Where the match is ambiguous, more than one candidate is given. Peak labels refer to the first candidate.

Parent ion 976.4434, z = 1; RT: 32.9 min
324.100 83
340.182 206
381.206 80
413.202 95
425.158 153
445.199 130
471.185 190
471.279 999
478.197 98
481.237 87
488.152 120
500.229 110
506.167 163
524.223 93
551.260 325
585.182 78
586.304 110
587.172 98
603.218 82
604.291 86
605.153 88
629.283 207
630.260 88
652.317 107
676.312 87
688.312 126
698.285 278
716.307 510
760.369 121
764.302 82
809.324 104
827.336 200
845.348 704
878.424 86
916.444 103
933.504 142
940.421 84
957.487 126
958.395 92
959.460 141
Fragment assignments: 471.279 y4 | 586.304 y5 | 760.369 y7 | 506.167 b5 | 603.218 b6 | 716.307 b7 | 845.348 b8 | 827.336 b8-H2O | 688.312 a7 | 340.182 internal PLE | 413.202 internal SDPL
Best hit: SESSDPLEL
How sure: 0.99
Lower-ranked matches: none in contention
PTMs: none | Theoretical neutral mass: 975.4397 Da | Precursor mass error: -3.6 ppm | Cleavages seen: 6 of 8 | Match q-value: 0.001 | Measured neutral mass: 975.436 Da | Stretches of unproven order: S1-E2

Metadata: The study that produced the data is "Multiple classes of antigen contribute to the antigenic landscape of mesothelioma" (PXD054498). Source species: Homo sapiens. Conditions of this sample: material: pleural effusion cells; clinical group: epithelioid malignant pleural mesothelioma; extract: HLA class I peptides (W6/32 immunoprecipitation). Undigested sample; no protease applied. Measurements were performed with Bruker Daltonics timsTOF series as the instrument.